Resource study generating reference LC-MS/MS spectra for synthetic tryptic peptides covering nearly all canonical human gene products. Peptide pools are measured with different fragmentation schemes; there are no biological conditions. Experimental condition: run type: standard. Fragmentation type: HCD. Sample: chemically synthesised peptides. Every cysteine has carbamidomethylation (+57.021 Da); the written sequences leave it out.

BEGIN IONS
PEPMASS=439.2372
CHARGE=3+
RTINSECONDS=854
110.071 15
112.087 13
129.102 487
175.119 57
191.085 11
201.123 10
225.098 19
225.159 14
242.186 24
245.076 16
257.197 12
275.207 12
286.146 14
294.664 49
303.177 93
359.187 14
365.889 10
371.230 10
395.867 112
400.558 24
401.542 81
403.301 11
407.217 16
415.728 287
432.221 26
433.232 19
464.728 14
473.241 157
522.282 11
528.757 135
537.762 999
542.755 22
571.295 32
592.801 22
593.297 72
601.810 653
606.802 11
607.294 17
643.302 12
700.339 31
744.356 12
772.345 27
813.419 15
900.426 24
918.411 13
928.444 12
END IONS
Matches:
  LKEDLEREQR, confident
Monoisotopic mass: 1314.6892 Da; Mass error: +0.5 ppm; Explained intensity: 76%; Cleavages seen: 9 of 9; Residues whose order the peaks leave open: none
Fragment assignments: 112.087 [Imm-R-17] | 175.119 [y1] | 225.159 [b2-17] | 242.186 [b2] | 245.076 [internal ED] | 294.664 [y4^2+] | 303.177 [y2] | 359.187 [y5^2+] | 371.230 [b3] | 401.542 [y9^3+] | 407.217 [y6-17^2+] | 415.728 [y6^2+] | 432.221 [y3] | 433.232 [p-18^3+] | 464.728 [y7-17^2+] | 473.241 [y7^2+] | 528.757 [y8-18^2+] | 537.762 [y8^2+] | 571.295 [b9^2+] | 592.801 [y9-18^2+] | 593.297 [y9-17^2+] | 601.810 [y9^2+] | 700.339 [y5-17] | 813.419 [y6-17] | 928.444 [y7-17]